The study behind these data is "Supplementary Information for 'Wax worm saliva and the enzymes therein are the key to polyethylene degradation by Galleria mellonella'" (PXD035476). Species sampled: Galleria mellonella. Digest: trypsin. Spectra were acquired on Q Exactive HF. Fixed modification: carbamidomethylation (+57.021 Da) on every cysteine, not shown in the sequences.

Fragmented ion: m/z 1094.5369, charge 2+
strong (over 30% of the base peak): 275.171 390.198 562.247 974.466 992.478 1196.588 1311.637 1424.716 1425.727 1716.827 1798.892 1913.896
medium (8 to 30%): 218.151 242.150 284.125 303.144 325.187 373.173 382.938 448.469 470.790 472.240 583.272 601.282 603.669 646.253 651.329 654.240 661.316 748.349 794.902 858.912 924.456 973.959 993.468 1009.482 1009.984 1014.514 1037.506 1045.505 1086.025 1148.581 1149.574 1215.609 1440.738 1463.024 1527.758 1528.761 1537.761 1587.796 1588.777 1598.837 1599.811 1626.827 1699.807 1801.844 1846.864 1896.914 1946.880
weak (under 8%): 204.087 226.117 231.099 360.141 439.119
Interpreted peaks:
m/z 218.151: y2
m/z 275.171: y3
m/z 390.198: y4
m/z 562.247: y6
m/z 661.316: y7
m/z 748.349: y8
m/z 992.478: y10
m/z 1148.581: y11
m/z 1311.637: y12
m/z 1424.716: y13
m/z 1587.796: y14
m/z 1716.827: y15
m/z 858.912: y15^2
m/z 973.959: y17^2
m/z 1009.482: y18^2
m/z 242.150: b3
m/z 472.240: b5
m/z 601.282: b6
m/z 1196.588: b10
m/z 1440.738: b12
m/z 1527.758: b13
m/z 1626.827: b14
m/z 1798.892: b16
m/z 1913.896: b17
m/z 373.173: y4-NH3
m/z 974.466: y10-H2O
m/z 1699.807: y15-NH3
m/z 325.187: b4-H2O
m/z 583.272: b6-H2O
m/z 1086.025: parent-NH3^2
m/z 231.099: internal TE
m/z 360.141: internal TEE
m/z 1009.984: y18^2 isotope
m/z 1149.574: y11 isotope
m/z 1425.727: y13 isotope
m/z 1528.761: b13 isotope
Possible peptides:
* VAATEEYLYRPFSVGDN(deam)GAK (0.99)
Modified residues: deamidation on N17
Precursor mass error: +4.9 ppm
Intensity explained: 73%
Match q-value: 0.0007
Source protein: Apolipophorin isoform X1 (LOC113521068, A0A6J1X726)
Location: 232-251